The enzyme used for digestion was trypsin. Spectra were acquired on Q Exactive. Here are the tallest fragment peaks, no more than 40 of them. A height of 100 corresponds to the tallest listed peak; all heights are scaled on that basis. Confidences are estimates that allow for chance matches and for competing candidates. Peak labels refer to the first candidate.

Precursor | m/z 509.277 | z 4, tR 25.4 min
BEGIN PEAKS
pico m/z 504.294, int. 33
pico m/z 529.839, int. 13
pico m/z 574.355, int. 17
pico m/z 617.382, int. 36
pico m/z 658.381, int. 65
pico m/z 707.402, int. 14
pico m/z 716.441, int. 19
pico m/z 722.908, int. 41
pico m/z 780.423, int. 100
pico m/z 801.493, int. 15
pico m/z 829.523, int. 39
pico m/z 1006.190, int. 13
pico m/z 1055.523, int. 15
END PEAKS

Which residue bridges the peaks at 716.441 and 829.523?
The interval measures 113.082 and matches leucine or isoleucine (L/I), residue mass 113.084.

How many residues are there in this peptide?
Peptide length = 17 residues.

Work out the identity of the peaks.
504.294: y4, 617.382: y5 +L, 716.441: y6 +V, 829.523: y7 +L, 529.839: y9 2+ +TK, 658.381: y11 2+ +EQ, 722.908: y12 2+ +E, 780.423: y13 2+ +D

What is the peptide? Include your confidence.
  FVEVDEEQTKLVLSNRK	99%

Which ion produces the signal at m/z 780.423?
What appears at m/z 780.423 is y13 2+, namely the last 13 residues (DEEQTKLVLSNRK), charge 2+.

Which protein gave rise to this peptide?
Small ribosomal subunit protein bS1c (RPS1, Q93VC7), residues 236 to 252; the same sequence is also encoded elsewhere (other genes: 2).